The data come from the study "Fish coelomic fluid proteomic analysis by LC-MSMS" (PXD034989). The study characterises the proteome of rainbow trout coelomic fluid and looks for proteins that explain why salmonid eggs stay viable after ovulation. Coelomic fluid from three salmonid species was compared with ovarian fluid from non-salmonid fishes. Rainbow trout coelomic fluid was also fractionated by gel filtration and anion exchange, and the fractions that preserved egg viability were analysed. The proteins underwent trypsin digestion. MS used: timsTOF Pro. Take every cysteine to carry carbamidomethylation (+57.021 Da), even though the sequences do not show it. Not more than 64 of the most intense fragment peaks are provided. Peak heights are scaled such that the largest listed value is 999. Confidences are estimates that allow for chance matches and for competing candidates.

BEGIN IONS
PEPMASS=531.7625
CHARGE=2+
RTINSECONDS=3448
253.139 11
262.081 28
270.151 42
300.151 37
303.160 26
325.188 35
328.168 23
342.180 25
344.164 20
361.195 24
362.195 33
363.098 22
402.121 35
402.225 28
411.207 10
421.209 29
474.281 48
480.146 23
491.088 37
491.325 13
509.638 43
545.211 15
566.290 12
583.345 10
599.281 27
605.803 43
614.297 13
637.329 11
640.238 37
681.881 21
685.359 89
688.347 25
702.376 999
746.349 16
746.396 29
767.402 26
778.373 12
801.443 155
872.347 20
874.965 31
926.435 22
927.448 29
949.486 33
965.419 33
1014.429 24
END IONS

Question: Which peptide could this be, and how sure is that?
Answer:
  TCVPMIWR | 98%

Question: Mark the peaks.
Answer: y5 = 702.376, y6 = 801.443, y5-17 = 685.359, y3 = 474.281, b2 = 262.081, y4(2+) = 303.160, internal-PMI = 342.180, y2 = 361.195, internal-VPM = 328.168, y2-17 = 344.164

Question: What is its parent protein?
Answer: Low-density lipoprotein receptor-like isoform X1 (LOC113046673, A0A6P6JU05, Carassius auratus), residues 46 to 53 (not unique: other genes encoding it, 4).

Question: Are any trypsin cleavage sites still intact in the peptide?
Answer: Zero missed sites.